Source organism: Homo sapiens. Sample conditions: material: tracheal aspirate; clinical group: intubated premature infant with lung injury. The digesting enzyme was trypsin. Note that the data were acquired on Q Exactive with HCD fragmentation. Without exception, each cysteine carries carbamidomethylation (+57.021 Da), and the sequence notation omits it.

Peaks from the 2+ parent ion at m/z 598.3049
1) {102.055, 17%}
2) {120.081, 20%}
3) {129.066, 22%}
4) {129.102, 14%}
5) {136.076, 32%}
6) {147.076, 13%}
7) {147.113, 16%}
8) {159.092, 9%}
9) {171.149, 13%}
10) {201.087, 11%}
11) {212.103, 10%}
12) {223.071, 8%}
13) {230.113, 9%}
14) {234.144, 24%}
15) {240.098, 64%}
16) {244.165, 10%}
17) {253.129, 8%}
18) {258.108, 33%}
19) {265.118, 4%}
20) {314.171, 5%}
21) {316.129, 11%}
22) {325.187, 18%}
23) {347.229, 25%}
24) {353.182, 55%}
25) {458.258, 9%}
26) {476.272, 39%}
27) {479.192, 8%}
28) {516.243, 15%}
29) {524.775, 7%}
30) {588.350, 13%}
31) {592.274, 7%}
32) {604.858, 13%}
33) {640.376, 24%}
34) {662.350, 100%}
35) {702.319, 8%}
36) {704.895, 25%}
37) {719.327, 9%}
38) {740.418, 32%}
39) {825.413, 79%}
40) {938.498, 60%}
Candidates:
1. EQLYWELSK (high)
Formula: C56H82N12O17
Calculated mass: 1194.5921 Da
Error: +2.6 ppm
Cleavages seen: 7 of 8
Organism: Homo sapiens
Residues the ladder does not order: E1-Q2
Peak identities: y1 +K at 147.113 | y2 +S at 234.144 | y3 +L at 347.229 | y4 +E at 476.272 | y5 +W at 662.350 | y6 +Y at 825.413 | y7 +L at 938.498 | b2 +EQ at 258.108 | y1-H2O at 129.102 | y4-H2O at 458.258 | y8-H2O²⁺ at 524.775 | b2-H2O at 240.098 | b3-H2O at 353.182 | b4-H2O at 516.243 | b5-H2O at 702.319 | a1 at 102.055 | a2 at 230.113 | int WE at 316.129 | int YWE at 479.192 | int LYWE at 592.274 | imm. Y at 136.076 | imm. W at 159.092